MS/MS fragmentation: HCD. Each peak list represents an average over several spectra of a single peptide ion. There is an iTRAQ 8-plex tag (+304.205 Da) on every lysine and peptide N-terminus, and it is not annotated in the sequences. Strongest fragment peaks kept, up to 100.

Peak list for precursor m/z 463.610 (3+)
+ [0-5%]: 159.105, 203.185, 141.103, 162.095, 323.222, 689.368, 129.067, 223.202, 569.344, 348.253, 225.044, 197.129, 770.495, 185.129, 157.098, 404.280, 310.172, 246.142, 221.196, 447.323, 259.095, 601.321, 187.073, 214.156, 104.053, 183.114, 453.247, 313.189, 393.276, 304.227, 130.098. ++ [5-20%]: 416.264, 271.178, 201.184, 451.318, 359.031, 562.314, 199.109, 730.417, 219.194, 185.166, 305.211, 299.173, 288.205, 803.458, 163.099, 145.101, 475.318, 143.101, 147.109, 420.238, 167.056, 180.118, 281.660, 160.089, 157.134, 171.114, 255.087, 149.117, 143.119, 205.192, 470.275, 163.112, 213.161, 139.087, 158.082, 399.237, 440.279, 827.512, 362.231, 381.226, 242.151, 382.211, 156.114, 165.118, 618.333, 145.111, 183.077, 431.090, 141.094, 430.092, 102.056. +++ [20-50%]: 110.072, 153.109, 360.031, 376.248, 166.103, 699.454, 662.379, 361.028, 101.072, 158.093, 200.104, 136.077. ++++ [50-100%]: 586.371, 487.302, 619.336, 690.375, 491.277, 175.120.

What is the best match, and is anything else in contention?
ADAGAIVAQLR, confident

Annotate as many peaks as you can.
ion	m/z
y1+ +R	175.120
y2+ +L	288.205
y3+ +Q	416.264
y4+ +A	487.302
y5+ +V	586.371
y6+ +I	699.454
y7+ +A	770.495
y8+ +G	827.512
b1+ +A	376.248
b2+ +D	491.277
b3+ +A	562.314
b4+ +G	619.336
b5+ +A	690.375
b6+ +I	803.458
y1-NH3+	158.093
y2-NH3+	271.178
y3-NH3+	399.237
y4-NH3+	470.275
y5-NH3+	569.344
b4-H2O+	601.321
a1+	348.253
a5+	662.379
internal AG	129.067
internal VA-CO	143.119
internal AI-CO	157.134
internal VA	171.114
internal AI	185.129
internal IV-CO	185.166
internal DA	187.073
internal AQ	200.104
internal IV	213.161
internal QL-CO	214.156
internal QL	242.151
internal VAQ	299.173
internal AQL	313.189
immonium Q	101.072
intact tag	305.211

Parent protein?
Bifunctional polymyxin resistance protein ArnA (arnA, P77398), residues 139 to 149.

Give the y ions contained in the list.
y1, y2, y3, y4, y5, y6, y7 and y8.

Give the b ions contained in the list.
b1, b2, b3, b4, b5 and b6.

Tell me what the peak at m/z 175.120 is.
That peak, m/z 175.120, is y1+: the last residue (R), charge 1+.